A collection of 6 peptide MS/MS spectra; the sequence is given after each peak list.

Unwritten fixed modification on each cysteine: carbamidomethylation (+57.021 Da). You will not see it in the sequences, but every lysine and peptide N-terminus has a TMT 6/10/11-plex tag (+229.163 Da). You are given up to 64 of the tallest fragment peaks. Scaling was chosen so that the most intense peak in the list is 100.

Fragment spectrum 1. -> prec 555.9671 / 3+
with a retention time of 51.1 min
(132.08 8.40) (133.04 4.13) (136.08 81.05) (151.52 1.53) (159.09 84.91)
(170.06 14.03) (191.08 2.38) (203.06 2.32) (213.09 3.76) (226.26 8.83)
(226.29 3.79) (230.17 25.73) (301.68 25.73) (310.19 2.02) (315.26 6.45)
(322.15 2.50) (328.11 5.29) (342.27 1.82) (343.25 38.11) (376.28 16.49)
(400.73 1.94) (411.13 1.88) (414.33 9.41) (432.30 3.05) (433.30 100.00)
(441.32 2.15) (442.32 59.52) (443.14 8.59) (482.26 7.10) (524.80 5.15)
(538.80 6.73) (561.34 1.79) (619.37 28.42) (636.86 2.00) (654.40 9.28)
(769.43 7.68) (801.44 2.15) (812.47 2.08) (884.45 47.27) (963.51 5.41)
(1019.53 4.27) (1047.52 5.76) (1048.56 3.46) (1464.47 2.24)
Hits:
  LVPDDDYWGK	0.99
Mass error: -1.3 ppm
Share of listed intensity explained: 85%
Source protein: Supervillin (SVIL, O95425)
Precursor neutral mass: 1664.879 Da
Explained peaks:
  136.08 imm Y
  159.09 imm W
  213.09 internal PD
  230.17 cleaved tag
  301.68 y3-NH3(2+)
  310.19 y3(2+)
  315.26 a1
  328.11 internal PDD
  343.25 b1
  376.28 y1
  414.33 a2
  433.30 y2
  442.32 b2
  443.14 internal PDDD
  619.37 y3
  654.40 b4
  769.43 b5
  884.45 b6
  1019.53 a7
  1047.52 b7

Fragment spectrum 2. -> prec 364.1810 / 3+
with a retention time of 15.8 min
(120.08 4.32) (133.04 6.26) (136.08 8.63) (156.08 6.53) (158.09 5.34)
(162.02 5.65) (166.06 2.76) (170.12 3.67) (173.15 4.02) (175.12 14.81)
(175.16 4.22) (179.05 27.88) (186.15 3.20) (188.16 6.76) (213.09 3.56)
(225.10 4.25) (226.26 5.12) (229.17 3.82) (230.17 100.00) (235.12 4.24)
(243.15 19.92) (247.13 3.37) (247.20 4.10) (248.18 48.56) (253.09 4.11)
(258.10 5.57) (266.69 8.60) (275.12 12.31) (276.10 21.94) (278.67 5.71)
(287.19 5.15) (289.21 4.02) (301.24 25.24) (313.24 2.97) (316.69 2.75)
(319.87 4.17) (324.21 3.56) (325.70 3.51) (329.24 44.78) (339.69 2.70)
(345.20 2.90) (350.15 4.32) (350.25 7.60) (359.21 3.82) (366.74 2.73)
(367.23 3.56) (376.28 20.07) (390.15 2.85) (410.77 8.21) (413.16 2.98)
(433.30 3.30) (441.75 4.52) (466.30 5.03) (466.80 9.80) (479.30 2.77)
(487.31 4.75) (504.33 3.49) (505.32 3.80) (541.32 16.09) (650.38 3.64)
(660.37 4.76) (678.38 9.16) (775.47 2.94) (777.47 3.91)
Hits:
  VPDHHPC	0.99
Mass error: -1.5 ppm
Share of listed intensity explained: 46%
Source protein: T-complex protein 1 subunit beta (CCT2, P78371)
Precursor neutral mass: 1089.521 Da
Explained peaks:
  133.04 imm C(cam)
  179.05 y1
  230.17 cleaved tag
  276.10 y2
  301.24 a1
  329.24 b1
  339.69 b4(2+)
  350.15 internal PDH
  390.15 internal DHH
  413.16 y3
  541.32 b3
  650.38 a4
  660.37 b4-H2O
  678.38 b4

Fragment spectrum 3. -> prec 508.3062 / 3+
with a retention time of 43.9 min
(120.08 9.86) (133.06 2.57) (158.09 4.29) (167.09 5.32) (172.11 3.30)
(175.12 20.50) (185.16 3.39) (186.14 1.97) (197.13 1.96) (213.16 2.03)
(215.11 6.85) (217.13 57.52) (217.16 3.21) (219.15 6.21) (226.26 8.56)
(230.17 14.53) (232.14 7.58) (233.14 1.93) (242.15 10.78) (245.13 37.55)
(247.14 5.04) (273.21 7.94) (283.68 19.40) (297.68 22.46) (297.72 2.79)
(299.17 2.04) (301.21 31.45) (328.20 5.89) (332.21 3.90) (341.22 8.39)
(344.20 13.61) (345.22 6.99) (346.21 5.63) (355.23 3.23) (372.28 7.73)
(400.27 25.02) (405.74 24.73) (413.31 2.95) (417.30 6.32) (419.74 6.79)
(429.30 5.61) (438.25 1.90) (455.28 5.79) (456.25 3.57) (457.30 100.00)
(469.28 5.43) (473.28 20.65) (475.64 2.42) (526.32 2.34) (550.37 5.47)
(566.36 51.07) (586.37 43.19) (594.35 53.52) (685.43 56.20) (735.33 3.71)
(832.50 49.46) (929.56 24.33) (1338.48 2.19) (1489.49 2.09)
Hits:
  AVGHPFVIQLGR	0.99
Mass error: -1.0 ppm
Share of listed intensity explained: 87%
Source protein: Exportin-1 (XPO1, O14980)
Precursor neutral mass: 1521.897 Da
Explained peaks:
  120.08 imm F
  158.09 y1-NH3
  175.12 y1
  185.16 internal VI-CO
  213.16 internal VI
  215.11 y2-NH3
  217.13 internal PF-CO
  219.15 internal FV-CO
  230.17 cleaved tag
  232.14 y2
  242.15 internal IQ
  245.13 internal PF
  247.14 internal FV
  273.21 a1
  297.68 b4(2+)
  299.17 internal QLG
  301.21 b1
  328.20 y3-NH3
  341.22 internal VIQ
  344.20 internal PFV
  345.22 y3
  346.21 b5(2+)
  355.23 internal IQL
  372.28 a2
  400.27 b2
  419.74 b6(2+)
  429.30 a3
  456.25 y4-NH3
  457.30 b3
  469.28 b7(2+)
  473.28 y4
  566.36 a4
  586.37 y5
  594.35 b4
  685.43 y6
  832.50 y7
  929.56 y8

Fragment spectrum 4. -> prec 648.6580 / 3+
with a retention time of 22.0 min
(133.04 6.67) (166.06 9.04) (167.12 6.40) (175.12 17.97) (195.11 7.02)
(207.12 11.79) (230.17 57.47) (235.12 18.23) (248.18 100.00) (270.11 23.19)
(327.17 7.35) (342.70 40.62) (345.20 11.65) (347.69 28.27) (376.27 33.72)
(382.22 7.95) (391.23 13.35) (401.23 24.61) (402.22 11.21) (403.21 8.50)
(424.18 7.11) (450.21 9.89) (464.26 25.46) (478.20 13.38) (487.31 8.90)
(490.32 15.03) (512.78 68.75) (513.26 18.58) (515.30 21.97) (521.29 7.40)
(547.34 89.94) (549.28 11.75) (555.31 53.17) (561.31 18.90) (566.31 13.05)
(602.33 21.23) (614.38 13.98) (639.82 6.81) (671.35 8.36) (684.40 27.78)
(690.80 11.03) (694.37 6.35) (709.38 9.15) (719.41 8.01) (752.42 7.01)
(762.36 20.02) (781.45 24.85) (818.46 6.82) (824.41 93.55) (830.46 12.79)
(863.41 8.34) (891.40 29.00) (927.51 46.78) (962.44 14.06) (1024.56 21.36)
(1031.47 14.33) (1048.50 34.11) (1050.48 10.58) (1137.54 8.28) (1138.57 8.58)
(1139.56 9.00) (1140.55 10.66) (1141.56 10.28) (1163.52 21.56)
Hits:
  DGISCEASNPHGNK	0.99
Mass error: -2.6 ppm
Share of listed intensity explained: 37%
Source protein: Basal cell adhesion molecule (BCAM, P50895)
Precursor neutral mass: 1942.952 Da
Explained peaks:
  133.04 imm C(cam)
  230.17 cleaved tag
  342.70 y4(2+)
  345.20 b1
  376.27 y1
  391.23 y5(2+)
  402.22 b2
  487.31 a3
  490.32 y2
  515.30 b3
  547.34 y3
  602.33 b4
  684.40 y4
  690.80 b11-NH3(2+)
  762.36 b5
  781.45 y5
  863.41 a6
  891.40 b6
  962.44 b7
  1031.47 b8-H2O
  1163.52 b9

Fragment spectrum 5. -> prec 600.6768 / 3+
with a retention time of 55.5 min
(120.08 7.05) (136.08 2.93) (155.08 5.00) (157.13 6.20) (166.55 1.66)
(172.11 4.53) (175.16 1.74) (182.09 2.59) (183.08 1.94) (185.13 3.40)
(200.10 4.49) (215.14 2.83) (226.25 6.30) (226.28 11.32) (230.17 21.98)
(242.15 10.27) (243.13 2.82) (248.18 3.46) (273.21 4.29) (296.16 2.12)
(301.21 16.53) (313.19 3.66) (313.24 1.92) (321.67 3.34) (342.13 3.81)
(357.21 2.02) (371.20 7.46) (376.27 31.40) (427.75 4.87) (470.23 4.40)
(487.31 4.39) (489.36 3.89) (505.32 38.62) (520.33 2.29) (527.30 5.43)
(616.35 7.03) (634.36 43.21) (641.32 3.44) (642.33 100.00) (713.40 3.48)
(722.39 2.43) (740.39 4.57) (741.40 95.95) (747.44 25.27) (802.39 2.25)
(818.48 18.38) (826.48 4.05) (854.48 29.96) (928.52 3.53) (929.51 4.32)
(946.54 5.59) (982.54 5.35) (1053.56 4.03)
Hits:
  APEDVIQALEEK	0.99
Mass error: +0.2 ppm
Share of listed intensity explained: 84%
Source protein: RNA N(6)-adenosine-methyltransferase METTL16 (METTL16, Q86W50)
Precursor neutral mass: 1799.009 Da
Explained peaks:
  157.13 internal AL-CO
  172.11 internal QA-CO
  185.13 internal AL
  200.10 internal QA
  215.14 internal LE-CO
  230.17 cleaved tag
  242.15 internal IQ
  243.13 internal LE
  273.21 a1
  301.21 b1
  313.19 internal IQA
  342.13 internal PED
  376.27 y1
  487.31 y2-H2O
  505.32 y2
  616.35 y3-H2O
  634.36 y3
  642.33 b4
  713.40 a5
  741.40 b5
  747.44 y4
  818.48 y5
  826.48 a6
  854.48 b6
  928.52 y6-H2O
  929.51 y6-NH3
  946.54 y6
  982.54 b7

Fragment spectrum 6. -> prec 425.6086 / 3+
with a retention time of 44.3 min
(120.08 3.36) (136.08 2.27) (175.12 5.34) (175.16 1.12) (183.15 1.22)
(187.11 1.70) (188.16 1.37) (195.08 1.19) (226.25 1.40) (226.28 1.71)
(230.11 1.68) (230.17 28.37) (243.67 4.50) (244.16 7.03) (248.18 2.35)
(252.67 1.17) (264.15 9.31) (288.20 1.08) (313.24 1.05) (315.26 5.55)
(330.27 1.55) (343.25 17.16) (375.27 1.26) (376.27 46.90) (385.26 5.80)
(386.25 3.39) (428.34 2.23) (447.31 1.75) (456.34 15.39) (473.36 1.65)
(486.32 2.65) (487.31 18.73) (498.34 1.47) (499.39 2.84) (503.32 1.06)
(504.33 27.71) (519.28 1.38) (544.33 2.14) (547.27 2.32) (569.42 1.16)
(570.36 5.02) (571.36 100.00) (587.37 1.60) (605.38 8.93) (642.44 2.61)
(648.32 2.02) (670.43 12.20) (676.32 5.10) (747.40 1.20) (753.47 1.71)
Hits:
  LLDVTQK	0.98
Mass error: +2.2 ppm
Share of listed intensity explained: 78%
Source protein: Uveal autoantigen with coiled-coil domains and ankyrin repeats (UACA, Q9BZF9)
Precursor neutral mass: 1273.804 Da
Explained peaks:
  230.11 internal TQ
  230.17 cleaved tag
  244.16 y2-NH3(2+)
  252.67 y2(2+)
  315.26 a1
  343.25 b1
  376.27 y1
  428.34 a2
  456.34 b2
  487.31 y2-NH3
  504.33 y2
  571.36 b3
  587.37 y3-H2O
  605.38 y3
  642.44 a4
  670.43 b4
  753.47 b5-H2O

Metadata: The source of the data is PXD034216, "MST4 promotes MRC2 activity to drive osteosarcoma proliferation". The material is from Homo sapiens. The sample: strain: SaOS-2; material: osteosarcoma cells; tmt mix: MST4 overexpression and empty vector control, three replicates each. For digestion, trypsin was used. Spectra were recorded on Orbitrap Fusion using HCD fragmentation.